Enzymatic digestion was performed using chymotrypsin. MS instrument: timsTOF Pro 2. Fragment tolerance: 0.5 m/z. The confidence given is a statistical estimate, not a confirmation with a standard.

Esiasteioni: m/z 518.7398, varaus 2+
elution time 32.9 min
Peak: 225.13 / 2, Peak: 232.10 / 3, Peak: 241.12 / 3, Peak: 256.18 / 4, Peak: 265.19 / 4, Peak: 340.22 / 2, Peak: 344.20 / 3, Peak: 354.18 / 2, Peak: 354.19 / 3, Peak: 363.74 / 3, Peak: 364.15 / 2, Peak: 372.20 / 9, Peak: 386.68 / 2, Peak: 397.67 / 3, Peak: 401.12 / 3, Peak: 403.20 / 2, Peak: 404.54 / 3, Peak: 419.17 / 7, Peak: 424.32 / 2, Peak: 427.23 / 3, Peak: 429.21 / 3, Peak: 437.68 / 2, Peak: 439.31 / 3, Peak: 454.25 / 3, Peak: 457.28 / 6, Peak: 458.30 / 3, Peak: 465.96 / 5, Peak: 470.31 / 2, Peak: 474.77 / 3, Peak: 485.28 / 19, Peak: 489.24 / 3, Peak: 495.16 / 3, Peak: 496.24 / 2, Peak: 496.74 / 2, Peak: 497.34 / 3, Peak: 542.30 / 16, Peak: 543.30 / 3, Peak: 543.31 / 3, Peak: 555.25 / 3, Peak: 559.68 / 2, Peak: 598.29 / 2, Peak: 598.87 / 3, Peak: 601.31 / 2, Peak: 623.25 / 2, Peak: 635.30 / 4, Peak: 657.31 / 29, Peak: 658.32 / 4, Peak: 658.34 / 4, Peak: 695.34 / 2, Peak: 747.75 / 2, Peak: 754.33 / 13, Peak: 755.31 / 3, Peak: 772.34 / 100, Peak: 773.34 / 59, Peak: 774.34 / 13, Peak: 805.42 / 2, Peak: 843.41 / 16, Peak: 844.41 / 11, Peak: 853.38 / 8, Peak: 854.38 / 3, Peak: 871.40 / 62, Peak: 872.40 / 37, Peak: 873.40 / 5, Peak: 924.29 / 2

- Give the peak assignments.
  y2 +VF at 265.19 | y4 +DD at 495.16 | b2 +HS at 225.13 | b3 +F at 372.20 | b4 +L at 485.28 | b5 +G at 542.30 | b6 +D at 657.31 | b7 +D at 772.34 | b8 +V at 871.40 | b3-H2O at 354.19 | b7-H2O at 754.33 | b8-H2O at 853.38 | a3 at 344.20 | a4 at 457.28 | a8 at 843.41 | b5 13C at 543.30 | b6 13C at 658.32 | b7-H2O 13C at 755.31 | b7 13C at 773.34 | b8-H2O 13C at 854.38 | b8 13C at 872.40

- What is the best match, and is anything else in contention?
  {"HSFLGDDVF": "99%"}

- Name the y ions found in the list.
  y2 and y4.

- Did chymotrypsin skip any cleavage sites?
  2, after F3 and L4.